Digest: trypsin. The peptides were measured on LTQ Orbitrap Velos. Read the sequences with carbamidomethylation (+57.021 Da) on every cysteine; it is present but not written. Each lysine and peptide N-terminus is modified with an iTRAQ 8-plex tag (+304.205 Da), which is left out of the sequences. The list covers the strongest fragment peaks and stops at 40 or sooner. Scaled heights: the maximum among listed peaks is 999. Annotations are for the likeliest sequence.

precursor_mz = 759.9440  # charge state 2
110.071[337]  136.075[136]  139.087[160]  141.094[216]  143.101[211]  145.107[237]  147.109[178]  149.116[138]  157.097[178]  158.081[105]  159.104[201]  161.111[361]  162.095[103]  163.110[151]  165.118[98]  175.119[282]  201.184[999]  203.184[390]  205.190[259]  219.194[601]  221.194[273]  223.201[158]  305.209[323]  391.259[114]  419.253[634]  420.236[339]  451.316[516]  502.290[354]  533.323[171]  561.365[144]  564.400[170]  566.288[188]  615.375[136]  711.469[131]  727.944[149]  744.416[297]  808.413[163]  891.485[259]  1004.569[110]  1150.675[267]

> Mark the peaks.
y1 +K (451.316); y2 +I (564.400); y3 +F (711.469); b1 +N (419.253); b2 +M(+15.99) (566.288); b4 +IE (808.413); b2-CH4SO (502.290); b3-CH4SO (615.375); b4-CH4SO (744.416); b5-CH4SO (891.485); b6-CH4SO (1004.569); a1 (391.259); prec-CH4SO^2 (727.944); cleaved tag (305.209)

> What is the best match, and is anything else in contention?
NM(+15.99)IEFIK
Match confidence: almost certain

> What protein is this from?
Metacaspase (PHATRDRAFT_54872, B7G6D0), residues 141 to 147.